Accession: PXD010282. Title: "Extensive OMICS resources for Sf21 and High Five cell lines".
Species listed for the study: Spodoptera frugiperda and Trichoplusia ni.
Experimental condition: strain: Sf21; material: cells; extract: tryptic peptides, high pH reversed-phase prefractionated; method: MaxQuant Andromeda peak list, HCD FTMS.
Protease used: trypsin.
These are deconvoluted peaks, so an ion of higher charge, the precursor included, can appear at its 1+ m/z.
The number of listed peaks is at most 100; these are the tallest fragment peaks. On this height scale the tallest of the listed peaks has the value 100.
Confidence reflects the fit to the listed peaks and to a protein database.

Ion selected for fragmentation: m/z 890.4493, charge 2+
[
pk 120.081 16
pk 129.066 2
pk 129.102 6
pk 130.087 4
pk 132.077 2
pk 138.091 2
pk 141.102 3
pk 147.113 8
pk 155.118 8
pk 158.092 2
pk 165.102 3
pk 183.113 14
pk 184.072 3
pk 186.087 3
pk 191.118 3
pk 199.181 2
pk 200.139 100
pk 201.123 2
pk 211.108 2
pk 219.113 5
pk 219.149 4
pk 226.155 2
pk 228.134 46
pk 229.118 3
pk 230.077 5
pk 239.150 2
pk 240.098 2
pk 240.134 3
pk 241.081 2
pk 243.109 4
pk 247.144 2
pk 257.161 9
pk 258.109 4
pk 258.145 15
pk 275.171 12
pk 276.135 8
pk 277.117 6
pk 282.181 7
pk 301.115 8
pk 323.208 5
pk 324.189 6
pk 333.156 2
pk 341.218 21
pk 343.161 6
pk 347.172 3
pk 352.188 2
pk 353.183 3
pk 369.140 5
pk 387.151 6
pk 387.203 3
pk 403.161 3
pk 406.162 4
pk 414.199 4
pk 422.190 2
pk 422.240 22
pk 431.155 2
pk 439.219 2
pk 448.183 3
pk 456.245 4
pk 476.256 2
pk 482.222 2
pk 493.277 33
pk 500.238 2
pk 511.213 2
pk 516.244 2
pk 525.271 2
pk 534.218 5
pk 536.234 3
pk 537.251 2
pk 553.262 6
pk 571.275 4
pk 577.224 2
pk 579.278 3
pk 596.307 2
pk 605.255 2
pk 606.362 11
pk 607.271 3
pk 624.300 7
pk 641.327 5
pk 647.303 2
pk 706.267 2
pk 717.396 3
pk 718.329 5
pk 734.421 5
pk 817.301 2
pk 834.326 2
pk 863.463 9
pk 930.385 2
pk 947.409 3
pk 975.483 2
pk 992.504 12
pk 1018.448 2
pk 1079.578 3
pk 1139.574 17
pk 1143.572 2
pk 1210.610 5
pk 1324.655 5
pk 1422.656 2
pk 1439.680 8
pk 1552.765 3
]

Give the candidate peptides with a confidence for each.
NLLDNAFEEQIAFQK 99%

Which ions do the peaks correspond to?
147.113 (y1 +K), 275.171 (y2 +Q), 422.240 (y3 +F), 493.277 (y4 +A), 606.362 (y5 +I), 734.421 (y6 +Q), 863.463 (y7 +E), 992.504 (y8 +E), 1139.574 (y9 +F), 1210.610 (y10 +A), 1324.655 (y11 +N), 1439.680 (y12 +D), 1552.765 (y13 +L), 228.134 (b2 +NL), 341.218 (b3 +L), 456.245 (b4 +D), 641.327 (b6 +NA), 129.102 (y1-H2O), 130.087 (y1-NH3), 257.161 (y2-H2O), 258.145 (y2-NH3), 717.396 (y6-NH3), 975.483 (y8-NH3), 1422.656 (y12-NH3), 211.108 (b2-NH3), 323.208 (b3-H2O), 324.189 (b3-NH3), 439.219 (b4-NH3), 553.262 (b5-NH3), 624.300 (b6-NH3), 200.139 (a2), 158.092 (internal NA-CO), 186.087 (internal NA), 191.118 (internal AF-CO), 201.123 (internal LD-CO), 219.113 (internal AF), 229.118 (internal LD), 230.077 (internal DN), 240.098 (internal EQ-H2O), 258.109 (internal EQ), 276.135 (internal FQ), 277.117 (internal FE), 301.115 (internal DNA), 333.156 (internal NAF), 343.161 (internal LDN), 347.172 (internal AFQ), 369.140 (internal EEQ-H2O), 387.151 (internal EEQ), 406.162 (internal FEE), 414.199 (internal LDNA), 448.183 (internal DNAF), 500.238 (internal EEQI), 534.218 (internal FEEQ), 120.081 (immonium F)

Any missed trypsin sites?
Zero.